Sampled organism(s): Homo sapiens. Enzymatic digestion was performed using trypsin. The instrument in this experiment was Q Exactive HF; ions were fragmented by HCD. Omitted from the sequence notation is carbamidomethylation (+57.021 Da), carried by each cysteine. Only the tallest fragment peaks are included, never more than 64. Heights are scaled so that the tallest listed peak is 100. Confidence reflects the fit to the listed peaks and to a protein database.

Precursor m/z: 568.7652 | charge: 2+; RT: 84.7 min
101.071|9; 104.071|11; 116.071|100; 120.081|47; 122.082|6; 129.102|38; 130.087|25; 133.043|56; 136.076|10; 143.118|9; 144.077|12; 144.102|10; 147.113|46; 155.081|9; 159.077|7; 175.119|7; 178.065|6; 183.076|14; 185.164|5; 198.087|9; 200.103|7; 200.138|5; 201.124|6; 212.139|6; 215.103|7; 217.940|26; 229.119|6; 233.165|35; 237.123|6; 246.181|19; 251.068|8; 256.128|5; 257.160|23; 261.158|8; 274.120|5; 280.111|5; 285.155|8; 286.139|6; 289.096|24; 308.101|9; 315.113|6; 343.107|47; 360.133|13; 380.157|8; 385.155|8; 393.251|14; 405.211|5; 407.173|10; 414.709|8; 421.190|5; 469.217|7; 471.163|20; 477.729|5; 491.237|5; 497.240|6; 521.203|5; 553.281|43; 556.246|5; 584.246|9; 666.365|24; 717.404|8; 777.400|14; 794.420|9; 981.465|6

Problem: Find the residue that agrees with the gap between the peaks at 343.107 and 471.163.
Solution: gap=128.056; residue=glutamine (Q); residue mass=128.059

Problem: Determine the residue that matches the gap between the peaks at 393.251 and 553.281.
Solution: The residue matching the gap of 160.030 is cysteine (C) with carbamidomethylation, residue mass 160.031.

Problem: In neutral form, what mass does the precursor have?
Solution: 1135.516 Da = 2 × (m/z − 1.00728).

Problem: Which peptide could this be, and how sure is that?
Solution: (-17.03)-QACQICFVK (confidence 0.99)

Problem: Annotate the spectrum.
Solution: 101.071 (immonium Q); 120.081 (immonium F); 129.102 (y1-H2O+); 130.087 (y1-NH3+); 133.043 (immonium C(cam)); 147.113 (y1+); 155.081 (a2+); 183.076 (b2+); 246.181 (y2+); 315.113 (a3+); 343.107 (b3+); 360.133 (int(ACQ)); 393.251 (y3+); 407.173 (int(CFV)); 421.190 (int(ICF)); 469.217 (y7-NH3++); 471.163 (b4+); 477.729 (y7++); 553.281 (y4+); 584.246 (b5+); 666.365 (y5+); 777.400 (y6-NH3+); 794.420 (y6+)

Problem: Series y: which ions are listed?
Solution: y1, y2, y3, y4, y5, y6 and y7.